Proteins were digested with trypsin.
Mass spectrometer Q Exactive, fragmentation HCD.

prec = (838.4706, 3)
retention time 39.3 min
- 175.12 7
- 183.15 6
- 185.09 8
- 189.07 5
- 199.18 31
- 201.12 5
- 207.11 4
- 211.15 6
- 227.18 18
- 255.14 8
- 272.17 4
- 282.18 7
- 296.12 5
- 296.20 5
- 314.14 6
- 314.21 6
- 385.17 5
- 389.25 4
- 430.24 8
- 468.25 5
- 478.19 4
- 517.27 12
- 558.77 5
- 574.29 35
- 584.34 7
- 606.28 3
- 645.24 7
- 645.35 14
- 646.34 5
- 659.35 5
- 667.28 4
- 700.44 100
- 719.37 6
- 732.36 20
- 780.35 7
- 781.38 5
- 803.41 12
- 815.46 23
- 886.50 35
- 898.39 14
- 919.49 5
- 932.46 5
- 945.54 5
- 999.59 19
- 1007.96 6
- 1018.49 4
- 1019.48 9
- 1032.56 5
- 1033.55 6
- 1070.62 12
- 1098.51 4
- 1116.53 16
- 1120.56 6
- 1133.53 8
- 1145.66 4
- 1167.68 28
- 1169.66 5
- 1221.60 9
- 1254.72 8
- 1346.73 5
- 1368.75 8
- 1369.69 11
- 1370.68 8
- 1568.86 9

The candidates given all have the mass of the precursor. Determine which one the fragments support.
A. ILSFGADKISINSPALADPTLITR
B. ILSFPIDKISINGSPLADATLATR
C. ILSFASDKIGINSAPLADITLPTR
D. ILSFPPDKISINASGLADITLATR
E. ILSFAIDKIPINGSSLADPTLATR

A.

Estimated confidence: 99%
Fragment matches: y1 (175.12), internal SP (185.09), a2 (199.18), internal LS (201.12), b2 (227.18), internal PAL (282.18), internal DPT-H2O (296.12), b3-H2O (296.20), internal DPT (314.14), b3 (314.21), internal ADPT (385.17), y3 (389.25), internal PALAD (468.25), y11²⁺ (584.34), y6 (700.44), y7 (815.46), y8 (886.50), b9 (945.54), y9 (999.59), b10 (1032.56), y10 (1070.62), b11 (1145.66), y11 (1167.68), y12 (1254.72), b13 (1346.73), y13 (1368.75), y15 (1568.86)